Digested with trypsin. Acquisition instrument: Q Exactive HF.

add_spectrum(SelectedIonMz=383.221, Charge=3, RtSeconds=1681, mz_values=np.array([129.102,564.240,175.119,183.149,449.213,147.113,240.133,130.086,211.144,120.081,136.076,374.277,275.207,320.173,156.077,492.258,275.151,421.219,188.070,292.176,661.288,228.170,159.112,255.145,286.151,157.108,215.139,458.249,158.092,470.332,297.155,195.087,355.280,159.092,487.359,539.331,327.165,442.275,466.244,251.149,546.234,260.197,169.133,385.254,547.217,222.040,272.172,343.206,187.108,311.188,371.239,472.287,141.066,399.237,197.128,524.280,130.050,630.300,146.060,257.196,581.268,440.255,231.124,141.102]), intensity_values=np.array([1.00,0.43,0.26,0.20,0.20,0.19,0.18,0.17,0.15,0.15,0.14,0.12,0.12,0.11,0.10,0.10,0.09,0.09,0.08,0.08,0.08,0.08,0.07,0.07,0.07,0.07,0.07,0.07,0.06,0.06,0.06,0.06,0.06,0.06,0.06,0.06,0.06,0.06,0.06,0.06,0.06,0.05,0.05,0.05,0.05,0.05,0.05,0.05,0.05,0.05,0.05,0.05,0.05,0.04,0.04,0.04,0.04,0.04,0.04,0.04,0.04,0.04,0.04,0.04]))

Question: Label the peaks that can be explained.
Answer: 147.113: y1 +K, 275.207: y2 +K, 374.277: y3 +V, 487.359: y4 +I, 320.173: b2 +RY, 449.213: b3 +E, 564.240: b4 +D, 661.288: b5 +P, 129.102: y1-H2O, 130.086: y1-NH3, 257.196: y2-H2O, 470.332: y4-NH3, 546.234: b4-H2O, 547.217: b4-NH3, 292.176: a2, 421.219: a3, 136.076: Y immonium

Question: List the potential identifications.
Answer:
1. RYEDPIVKK | 0.99

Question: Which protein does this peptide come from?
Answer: non-chaperonin molecular chaperone ATPase (Aud_009049, A0A8E0R1A8, Aspergillus udagawae), residues 80 to 88 (not unique: other genes encoding it, 4).

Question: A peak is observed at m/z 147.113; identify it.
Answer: The annotation at m/z 147.113 is y1, which stands for the last residue (K), charge 1+.